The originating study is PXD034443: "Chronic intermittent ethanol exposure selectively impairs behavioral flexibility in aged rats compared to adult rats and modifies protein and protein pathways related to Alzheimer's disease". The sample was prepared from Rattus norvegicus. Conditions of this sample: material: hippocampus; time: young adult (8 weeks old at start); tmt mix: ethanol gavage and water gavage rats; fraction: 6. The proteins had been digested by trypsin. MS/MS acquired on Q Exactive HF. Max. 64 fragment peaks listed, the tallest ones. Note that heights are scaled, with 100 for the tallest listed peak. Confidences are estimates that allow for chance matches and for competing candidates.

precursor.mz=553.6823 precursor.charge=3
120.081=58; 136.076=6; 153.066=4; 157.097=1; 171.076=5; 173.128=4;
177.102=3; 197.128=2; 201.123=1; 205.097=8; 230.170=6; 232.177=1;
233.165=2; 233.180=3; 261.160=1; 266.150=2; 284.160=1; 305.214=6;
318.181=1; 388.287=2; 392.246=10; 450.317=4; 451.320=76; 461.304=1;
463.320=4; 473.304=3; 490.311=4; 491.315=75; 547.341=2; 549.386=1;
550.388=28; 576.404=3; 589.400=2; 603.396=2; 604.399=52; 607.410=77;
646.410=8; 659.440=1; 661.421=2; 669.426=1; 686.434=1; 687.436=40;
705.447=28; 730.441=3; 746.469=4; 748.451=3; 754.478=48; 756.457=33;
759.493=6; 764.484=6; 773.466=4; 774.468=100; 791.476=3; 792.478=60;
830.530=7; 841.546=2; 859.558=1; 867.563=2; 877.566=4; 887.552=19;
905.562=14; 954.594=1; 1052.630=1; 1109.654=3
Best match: [TMTpro]-SVITSIFGVK[TMTpro]
Match confidence: very strong, 99%
Chemical formula: C65[13C]14H133N13[15N]4O20; Monoisotopic mass: 1658.0264 Da; Precursor mass error: -0.8 ppm; Share of listed intensity explained: 85%; Bond coverage: 9 of 9; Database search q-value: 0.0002; Source protein: Isoleucine--tRNA ligase, cytoplasmic (Iars1, F1LS86); Observed mass: 1658.025 Da; Order not fixed by the main ion series: none
Assignments:
y1 451.320
y2 550.388
y3 607.410
y4 754.478
y5 867.563
y6 954.594
b1 392.246
b2 491.315
b3 604.399
b4 705.447
b5 792.478
b6 905.562
b7 1052.630
b8 1109.654
y3-H2O 589.400
b2-H2O 473.304
b4-H2O 687.436
b5-H2O 774.468
b6-H2O 887.552
a2 463.320
a3 576.404
a5 764.484
a6 877.566
int GV 157.097
int SI-CO 173.128
int FG-CO 177.102
int SI 201.123
int FG 205.097
int IF-CO 233.165
int IF 261.160
int IFG 318.181
imm F 120.081
cleaved tag 305.214